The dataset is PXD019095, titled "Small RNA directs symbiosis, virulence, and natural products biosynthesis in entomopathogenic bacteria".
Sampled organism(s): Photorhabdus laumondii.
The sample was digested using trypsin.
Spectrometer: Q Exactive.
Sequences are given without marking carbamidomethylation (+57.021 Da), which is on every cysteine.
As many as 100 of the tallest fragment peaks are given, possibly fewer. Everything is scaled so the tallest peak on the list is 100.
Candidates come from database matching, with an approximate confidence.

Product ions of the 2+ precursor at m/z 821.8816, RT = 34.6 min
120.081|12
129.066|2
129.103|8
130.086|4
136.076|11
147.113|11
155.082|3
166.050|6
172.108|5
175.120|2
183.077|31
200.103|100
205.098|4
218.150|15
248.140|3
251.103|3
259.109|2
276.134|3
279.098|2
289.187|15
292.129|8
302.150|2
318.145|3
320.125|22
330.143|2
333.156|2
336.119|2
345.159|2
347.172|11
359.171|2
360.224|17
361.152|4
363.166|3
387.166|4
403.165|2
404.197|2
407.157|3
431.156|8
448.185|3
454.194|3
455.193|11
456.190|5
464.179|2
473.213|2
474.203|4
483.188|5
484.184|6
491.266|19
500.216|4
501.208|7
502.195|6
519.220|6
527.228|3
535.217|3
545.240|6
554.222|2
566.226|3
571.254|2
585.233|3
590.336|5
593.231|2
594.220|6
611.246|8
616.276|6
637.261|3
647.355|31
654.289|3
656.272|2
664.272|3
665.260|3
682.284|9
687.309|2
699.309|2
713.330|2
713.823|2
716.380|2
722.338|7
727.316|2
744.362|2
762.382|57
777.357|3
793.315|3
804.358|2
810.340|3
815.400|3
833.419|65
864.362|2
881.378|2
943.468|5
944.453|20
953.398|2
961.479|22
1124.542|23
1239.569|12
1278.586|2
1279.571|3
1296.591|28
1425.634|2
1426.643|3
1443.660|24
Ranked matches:
1. AQFGDYQAN(deam)GVMAAAK: firm
Modifications: deamidation on N9 | Molecular formula: C71H107N19O24S | Mass error: +1.8 ppm | Intensity explained: 83% | Cleavages seen: 14 of 15 | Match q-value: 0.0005 | Observed mass: 1641.749 Da | Order not fixed by the main ion series: A1-Q2
Fragment assignments:
120.08: imm F
129.10: y1-H2O
130.09: y1-NH3
136.08: imm Y
147.11: y1
172.11: a2
183.08: b2-NH3
200.10: b2
205.10: int. FG
218.15: y2
248.14: int. QF-CO
251.10: int. DY-CO
276.13: int. QF
279.10: int. DY
289.19: y3
292.13: int. YQ
302.15: int. VMA
320.13: int. FGD
330.14: b3-NH3
333.16: int. QFG
336.12: int. GDY
345.16: int. MAAA
347.17: b3
359.17: int. GVMA
360.22: y4
363.17: int. YQA
387.17: b4-NH3
403.17: int. N(deam)GVM
404.20: b4
407.16: int. DYQ
448.19: int. QFGD
464.18: int. GDYQ
483.19: int. FGDY
491.27: y5
501.21: b5-H2O
502.20: b5-NH3
519.22: b5
590.34: y6
647.36: y7
654.29: a6
664.27: b6-H2O
665.26: b6-NH3
682.28: b6
713.33: y14-H2O^2+
713.82: y14-NH3^2+
722.34: y14^2+
762.38: y8
777.36: y15-H2O^2+
793.32: b7-NH3
810.34: b7
833.42: y9
881.38: b8
944.45: y10-NH3
961.48: y10
1124.54: y11
1239.57: y12
1278.59: y13-H2O
1279.57: y13-NH3
1296.59: y13
1426.64: y14-NH3
1443.66: y14